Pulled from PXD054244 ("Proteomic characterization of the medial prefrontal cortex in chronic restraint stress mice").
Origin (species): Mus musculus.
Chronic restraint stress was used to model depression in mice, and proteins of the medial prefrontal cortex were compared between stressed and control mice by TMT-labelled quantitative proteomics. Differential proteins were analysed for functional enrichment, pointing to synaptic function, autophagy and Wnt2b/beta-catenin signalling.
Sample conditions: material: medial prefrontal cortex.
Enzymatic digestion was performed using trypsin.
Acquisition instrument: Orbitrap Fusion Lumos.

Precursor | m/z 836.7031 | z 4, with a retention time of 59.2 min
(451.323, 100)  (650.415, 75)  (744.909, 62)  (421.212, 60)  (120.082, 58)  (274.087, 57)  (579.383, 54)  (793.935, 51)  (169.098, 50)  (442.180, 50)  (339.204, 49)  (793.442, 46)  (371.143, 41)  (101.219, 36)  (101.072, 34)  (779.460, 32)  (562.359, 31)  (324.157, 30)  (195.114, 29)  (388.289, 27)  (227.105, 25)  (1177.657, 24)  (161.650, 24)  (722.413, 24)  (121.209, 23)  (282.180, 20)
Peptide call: (ac)-AC(cam)PALGLEVLQPLQPEPPPEPAFAEAQK(tmtpro) (confidence 0.90)
PTMs: acetylation on the N-terminus, carbamidomethylation on C2 and a TMTpro tag on K28; Formula: C146[13C]7H240N34[15N]2O45S; Calculated monoisotopic mass: 3342.7495 Da; Mass error: +10.1 ppm; Matched intensity: 79%; Bond coverage: 9 of 27; Source protein: LIM and calponin homology domains-containing protein 1 (Limch1, Q3UH68); Protein positions: 2-29; Measured neutral mass: 3342.783 Da
Ions assigned:
101.072	Q immonium
120.082	F immonium
169.098	internal-PA
195.114	internal-PP
227.105	internal-PE
274.087	b2
324.157	internal-PEP
339.204	internal-LQP
371.143	b3
421.212	internal-PEPP
442.180	b4
451.323	y1
562.359	y2-17
579.383	y2
650.415	y3
744.909	y11^2
779.460	y4
793.442	y12^2